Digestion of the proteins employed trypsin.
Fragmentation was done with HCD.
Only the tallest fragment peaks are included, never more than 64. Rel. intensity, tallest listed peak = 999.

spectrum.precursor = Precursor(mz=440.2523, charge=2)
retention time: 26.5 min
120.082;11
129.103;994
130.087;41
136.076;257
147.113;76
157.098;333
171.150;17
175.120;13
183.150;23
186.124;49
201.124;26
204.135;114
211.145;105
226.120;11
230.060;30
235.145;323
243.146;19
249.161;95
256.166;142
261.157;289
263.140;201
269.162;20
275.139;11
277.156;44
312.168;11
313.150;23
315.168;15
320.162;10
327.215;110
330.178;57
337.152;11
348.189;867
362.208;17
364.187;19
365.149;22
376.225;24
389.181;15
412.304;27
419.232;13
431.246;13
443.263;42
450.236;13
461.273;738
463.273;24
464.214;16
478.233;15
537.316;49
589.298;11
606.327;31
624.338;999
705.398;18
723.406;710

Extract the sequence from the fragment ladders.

Neutral precursor mass: 878.490 Da, from m/z 440.2523 at charge 2+.

Reading from the C-terminal end, the y series starts at water plus a proton (19.018):
y1 147.113: +128.095 = K
y2 204.135: +57.022 = G
y3 261.157: +57.022 = G
y4 348.189: +87.032 = S
y5 461.273: +113.084 = L/I
y6 624.338: +163.065 = Y
y7 723.406: +99.068 = V
Remainder from the last y ion to MH+: 156.09 = a gap (could be R, or G + V, in either order)

b series (read from the N-terminus; start 1.007, a proton):
b 157.098: +156.091 = a gap (could be R, or G + V, in either order)
b 256.166: +99.068 = V
b 419.232: +163.066 = Y

These singly charged ions give only part of the sequence: (156.091 Da)VYLSGGK. L stands for leucine or isoleucine, which have the same mass.

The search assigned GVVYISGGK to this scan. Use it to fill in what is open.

156.091: GV, 156.090 by calculation
Calculated mass 878.486 Da; observed 878.490 Da.

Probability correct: 99%
Peaks accounted for:
y1	147.113
y2	204.135
y3	261.157
y4	348.189
y5	461.273
y6	624.338
y7	723.406
y7 2+	362.208
b2	157.098
b3	256.166
b4	419.232
y1-NH3	130.087
y2-H2O	186.124
y3-H2O	243.146
y4-H2O	330.178
y5-H2O	443.263
y6-H2O	606.327
y7-H2O	705.398
a2	129.103
prec-H2O 2+	431.246
internal IS	201.124
internal VY-CO	235.145
internal YI-CO	249.161
internal VY	263.140
internal YI	277.156
internal ISGG	315.168
internal YIS	364.187
internal VYI	376.225
immonium Y	136.076